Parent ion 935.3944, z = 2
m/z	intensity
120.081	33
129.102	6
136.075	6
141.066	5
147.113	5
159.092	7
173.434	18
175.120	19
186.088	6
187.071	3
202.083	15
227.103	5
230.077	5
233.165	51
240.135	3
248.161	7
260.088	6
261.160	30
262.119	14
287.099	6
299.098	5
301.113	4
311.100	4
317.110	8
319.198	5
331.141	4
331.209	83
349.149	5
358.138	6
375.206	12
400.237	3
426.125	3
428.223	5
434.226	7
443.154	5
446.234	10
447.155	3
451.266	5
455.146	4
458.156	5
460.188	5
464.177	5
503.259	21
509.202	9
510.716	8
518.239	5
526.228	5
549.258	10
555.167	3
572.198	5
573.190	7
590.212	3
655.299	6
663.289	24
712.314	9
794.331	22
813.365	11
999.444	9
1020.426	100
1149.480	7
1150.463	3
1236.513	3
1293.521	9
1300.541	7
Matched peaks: 147.113: y1 +K; 261.160: y2 +N; 518.239: y4 +C(cam)P; 655.299: y5 +H; 187.071: b2 +AD; 358.138: b4 +GN; 129.102: y1-18; 120.081: Imm-F; 136.075: Imm-Y
Putative peptide: ADGNFYFVDADHC(cam)PNK
Posterior probability: 0.90
Theoretical neutral mass: 1868.7788 Da
Order taken from the database: A1-D2, G3-N4, F5-D11, C13-P14

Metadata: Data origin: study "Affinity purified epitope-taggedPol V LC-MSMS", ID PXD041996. Sample source (organism): Arabidopsis thaliana. Recorded for this sample: strain: T87 cell line; material: cultured cells; genotype: stably expressing 3xFLAG-10xHis-NRPE1 and GFP; extract: anti-FLAG affinity purified Pol V complex; medium: JPL3 medium. The digesting enzyme was trypsin. The spectra come from Q Exactive, and fragmentation was by HCD.